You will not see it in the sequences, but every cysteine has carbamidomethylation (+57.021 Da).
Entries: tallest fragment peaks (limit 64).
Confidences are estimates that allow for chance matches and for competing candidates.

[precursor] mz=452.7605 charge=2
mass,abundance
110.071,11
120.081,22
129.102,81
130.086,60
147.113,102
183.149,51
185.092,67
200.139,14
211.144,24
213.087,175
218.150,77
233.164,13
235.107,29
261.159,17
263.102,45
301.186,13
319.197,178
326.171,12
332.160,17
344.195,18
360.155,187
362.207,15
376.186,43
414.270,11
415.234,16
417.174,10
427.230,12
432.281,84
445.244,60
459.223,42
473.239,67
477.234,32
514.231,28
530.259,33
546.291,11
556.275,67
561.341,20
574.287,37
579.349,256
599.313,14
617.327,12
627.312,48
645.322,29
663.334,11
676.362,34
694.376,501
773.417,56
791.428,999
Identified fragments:
- 147.113: y1 +K
- 218.150: y2 +A
- 319.197: y3 +T
- 432.281: y4 +L
- 579.349: y5 +F
- 694.376: y6 +D
- 791.428: y7 +P
- 211.144: b2 +LP
- 326.171: b3 +D
- 473.239: b4 +F
- 129.102: y1-H2O
- 130.086: y1-NH3
- 200.139: y2-H2O
- 301.186: y3-H2O
- 414.270: y4-H2O
- 561.341: y5-H2O
- 676.362: y6-H2O
- 773.417: y7-H2O
- 183.149: a2
- 445.244: a4
- 185.092: PD-CO internal
- 213.087: PD internal
- 233.164: FL-CO internal
- 235.107: DF-CO internal
- 261.159: FL internal
- 263.102: DF internal
- 344.195: FLT-H2O internal
- 360.155: PDF internal
- 362.207: FLT internal
- 376.186: DFL internal
- 477.234: DFLT internal
- 574.287: PDFLT internal
- 645.322: PDFLTA internal
- 120.081: immonium F
Leading candidate: LPDFLTAK
Assignment confidence: 0.99
Precursor mass error: -0.1 ppm; Explained intensity: 91%; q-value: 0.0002; Measured neutral mass: 903.506 Da; Order not fixed by the main ion series: none

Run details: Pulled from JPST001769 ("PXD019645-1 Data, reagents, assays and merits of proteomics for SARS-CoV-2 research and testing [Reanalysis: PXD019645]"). Proteolytic enzyme: trypsin. Instrument used: Orbitrap Fusion Lumos.